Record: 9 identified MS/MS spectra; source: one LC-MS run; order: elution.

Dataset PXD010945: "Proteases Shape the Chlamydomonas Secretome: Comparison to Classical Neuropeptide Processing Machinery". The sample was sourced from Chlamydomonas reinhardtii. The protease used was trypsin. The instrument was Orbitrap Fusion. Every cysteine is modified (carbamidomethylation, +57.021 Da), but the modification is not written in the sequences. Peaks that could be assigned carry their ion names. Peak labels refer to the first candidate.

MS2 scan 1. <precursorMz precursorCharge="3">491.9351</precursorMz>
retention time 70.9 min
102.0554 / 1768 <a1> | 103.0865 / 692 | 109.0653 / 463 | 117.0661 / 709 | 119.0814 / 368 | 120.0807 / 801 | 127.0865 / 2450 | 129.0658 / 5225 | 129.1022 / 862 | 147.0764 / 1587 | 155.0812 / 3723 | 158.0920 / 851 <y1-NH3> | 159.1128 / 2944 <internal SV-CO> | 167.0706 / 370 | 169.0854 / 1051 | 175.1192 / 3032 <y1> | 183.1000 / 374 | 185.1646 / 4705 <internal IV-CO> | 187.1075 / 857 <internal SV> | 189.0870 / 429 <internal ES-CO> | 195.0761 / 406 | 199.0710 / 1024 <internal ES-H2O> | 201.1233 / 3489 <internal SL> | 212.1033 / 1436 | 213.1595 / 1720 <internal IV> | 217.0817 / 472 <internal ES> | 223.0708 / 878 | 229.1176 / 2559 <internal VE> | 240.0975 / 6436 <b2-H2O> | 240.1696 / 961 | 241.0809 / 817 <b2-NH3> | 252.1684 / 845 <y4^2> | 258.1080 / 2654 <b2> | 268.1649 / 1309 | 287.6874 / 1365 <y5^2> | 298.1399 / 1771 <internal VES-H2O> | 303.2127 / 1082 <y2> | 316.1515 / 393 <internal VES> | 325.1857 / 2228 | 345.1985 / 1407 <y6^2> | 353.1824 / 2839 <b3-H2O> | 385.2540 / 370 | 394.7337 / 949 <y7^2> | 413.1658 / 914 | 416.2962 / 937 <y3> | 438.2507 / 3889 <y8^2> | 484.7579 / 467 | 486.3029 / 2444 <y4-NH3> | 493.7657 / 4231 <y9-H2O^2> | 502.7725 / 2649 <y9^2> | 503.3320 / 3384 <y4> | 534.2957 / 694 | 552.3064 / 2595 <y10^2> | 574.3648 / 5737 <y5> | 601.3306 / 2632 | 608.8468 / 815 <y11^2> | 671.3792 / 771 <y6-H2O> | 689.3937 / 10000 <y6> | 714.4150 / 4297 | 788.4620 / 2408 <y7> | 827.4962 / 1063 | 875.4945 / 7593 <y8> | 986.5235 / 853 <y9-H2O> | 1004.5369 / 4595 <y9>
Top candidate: EQIVESVDASLKR (0.99)
Precursor error: -0.0 ppm
Protein's organism: Chlamydomonas reinhardtii

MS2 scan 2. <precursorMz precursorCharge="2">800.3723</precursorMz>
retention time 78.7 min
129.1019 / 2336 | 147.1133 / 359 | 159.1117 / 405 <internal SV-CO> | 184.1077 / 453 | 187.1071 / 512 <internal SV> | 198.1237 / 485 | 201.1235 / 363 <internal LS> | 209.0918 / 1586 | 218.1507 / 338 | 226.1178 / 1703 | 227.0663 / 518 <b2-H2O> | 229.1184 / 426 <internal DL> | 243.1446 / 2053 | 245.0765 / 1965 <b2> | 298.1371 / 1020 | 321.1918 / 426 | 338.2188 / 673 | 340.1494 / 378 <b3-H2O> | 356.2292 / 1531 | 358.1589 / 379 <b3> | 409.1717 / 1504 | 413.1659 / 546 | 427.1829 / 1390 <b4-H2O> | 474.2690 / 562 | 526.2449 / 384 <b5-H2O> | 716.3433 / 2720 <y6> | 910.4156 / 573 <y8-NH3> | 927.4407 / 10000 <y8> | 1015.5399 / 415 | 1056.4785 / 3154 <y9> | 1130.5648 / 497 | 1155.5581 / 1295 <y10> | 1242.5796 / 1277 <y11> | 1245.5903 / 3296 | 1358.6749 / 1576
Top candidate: EDLSVEPNPGSWNR (0.90)
Precursor error: -1.5 ppm
Protein's organism: Chlamydomonas reinhardtii

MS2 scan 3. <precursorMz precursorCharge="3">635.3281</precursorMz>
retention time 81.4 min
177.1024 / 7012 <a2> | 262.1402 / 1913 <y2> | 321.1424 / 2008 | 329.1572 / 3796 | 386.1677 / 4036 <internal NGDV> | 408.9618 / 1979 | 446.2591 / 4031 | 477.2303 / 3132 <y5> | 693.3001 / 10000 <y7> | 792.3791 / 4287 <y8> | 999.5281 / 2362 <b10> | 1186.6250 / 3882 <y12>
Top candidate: GFNGDVKPAILVDTGSADK (0.90)
Precursor error: -3.3 ppm
Protein's organism: Chlamydomonas reinhardtii

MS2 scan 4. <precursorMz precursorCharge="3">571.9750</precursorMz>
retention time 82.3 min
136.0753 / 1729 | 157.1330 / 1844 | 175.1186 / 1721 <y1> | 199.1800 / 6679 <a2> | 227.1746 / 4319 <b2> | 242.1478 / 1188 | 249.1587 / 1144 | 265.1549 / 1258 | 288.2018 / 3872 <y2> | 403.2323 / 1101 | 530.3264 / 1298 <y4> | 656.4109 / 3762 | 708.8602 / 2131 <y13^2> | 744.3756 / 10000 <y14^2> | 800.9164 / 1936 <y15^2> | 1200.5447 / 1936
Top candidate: LLASGEGAVRDDLELR (0.90)
Precursor error: -1.5 ppm
Protein's organism: Chlamydomonas reinhardtii

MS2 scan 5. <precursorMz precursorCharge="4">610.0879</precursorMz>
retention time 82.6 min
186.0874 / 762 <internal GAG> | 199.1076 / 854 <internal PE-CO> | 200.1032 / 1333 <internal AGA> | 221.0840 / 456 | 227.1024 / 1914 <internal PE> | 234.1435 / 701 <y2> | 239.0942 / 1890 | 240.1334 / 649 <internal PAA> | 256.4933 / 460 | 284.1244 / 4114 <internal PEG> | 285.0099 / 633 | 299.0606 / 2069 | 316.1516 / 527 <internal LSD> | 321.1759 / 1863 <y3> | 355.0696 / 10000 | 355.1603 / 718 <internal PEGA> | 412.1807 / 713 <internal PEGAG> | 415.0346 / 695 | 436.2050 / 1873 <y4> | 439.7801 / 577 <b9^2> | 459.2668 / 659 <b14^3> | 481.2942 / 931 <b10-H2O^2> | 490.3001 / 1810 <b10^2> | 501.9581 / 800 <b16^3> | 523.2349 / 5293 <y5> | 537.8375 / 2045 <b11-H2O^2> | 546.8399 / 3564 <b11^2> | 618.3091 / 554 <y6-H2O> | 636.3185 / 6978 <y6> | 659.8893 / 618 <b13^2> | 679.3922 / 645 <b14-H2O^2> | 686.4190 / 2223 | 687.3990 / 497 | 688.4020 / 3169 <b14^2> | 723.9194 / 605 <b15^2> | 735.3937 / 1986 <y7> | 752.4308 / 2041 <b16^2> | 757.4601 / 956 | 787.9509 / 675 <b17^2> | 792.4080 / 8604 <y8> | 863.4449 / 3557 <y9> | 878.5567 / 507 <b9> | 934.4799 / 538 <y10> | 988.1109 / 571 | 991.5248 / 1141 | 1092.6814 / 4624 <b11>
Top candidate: KPAKPAATITLPEGAGAAGVLSDSSK (0.99)
Precursor error: +0.0 ppm
Protein's organism: Chlamydomonas reinhardtii

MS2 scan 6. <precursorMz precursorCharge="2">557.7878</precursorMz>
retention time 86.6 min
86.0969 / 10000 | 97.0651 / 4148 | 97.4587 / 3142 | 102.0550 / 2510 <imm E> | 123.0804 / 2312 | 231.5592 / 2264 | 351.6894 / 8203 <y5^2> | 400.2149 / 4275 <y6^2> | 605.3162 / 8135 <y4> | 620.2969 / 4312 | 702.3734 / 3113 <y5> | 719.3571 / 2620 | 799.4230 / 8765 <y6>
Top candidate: VSEPPPFWR (0.90)
Precursor error: +0.3 ppm

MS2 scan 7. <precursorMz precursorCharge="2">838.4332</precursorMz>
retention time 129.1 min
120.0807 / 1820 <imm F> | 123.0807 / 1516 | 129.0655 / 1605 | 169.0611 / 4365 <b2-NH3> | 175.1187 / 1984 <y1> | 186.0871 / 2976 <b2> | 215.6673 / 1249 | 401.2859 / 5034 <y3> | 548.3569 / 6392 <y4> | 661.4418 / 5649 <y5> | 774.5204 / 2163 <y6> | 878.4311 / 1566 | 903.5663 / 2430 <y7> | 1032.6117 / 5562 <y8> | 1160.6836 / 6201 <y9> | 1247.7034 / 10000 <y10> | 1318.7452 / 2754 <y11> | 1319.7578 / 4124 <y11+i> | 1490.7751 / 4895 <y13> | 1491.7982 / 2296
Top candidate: GQGDASQEELLFLLR (0.99)
Precursor error: -3.5 ppm
Protein's organism: Chlamydomonas reinhardtii

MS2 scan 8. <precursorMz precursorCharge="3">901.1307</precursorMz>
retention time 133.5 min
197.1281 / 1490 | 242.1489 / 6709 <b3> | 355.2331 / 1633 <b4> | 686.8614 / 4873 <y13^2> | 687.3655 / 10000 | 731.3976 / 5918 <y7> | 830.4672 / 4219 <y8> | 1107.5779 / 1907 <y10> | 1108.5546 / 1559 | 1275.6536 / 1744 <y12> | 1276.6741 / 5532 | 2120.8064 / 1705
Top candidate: AAVLPSAGYISPDSPPANYVASLVADR (0.90)
Precursor error: -2.1 ppm
Protein's organism: Chlamydomonas reinhardtii

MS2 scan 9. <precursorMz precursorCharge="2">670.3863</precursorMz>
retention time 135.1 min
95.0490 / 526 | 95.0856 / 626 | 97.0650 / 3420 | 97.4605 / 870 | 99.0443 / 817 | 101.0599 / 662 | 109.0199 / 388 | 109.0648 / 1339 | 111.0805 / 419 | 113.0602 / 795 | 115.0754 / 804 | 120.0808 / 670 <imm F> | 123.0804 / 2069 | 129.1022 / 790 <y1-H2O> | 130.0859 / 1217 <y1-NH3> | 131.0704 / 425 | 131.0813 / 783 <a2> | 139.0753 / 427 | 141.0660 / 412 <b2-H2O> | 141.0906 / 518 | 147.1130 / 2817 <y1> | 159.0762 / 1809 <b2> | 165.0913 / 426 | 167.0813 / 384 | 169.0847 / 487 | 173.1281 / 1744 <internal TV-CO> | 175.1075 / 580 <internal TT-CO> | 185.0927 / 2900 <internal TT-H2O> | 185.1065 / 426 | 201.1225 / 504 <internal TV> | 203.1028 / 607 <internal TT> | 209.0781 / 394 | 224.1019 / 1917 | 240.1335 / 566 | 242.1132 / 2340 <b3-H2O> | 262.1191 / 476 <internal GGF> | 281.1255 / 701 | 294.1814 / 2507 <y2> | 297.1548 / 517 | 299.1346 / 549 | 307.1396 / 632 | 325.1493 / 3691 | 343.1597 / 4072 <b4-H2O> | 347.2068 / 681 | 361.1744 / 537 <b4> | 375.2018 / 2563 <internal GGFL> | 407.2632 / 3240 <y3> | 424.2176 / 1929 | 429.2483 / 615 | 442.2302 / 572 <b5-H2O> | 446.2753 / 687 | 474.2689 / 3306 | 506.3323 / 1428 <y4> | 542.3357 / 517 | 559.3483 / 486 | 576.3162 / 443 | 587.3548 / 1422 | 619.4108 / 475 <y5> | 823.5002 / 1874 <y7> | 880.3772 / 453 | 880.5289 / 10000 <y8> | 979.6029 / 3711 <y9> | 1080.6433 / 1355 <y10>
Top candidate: GTTTVGGFLVLFK (0.99)
Precursor error: +2.5 ppm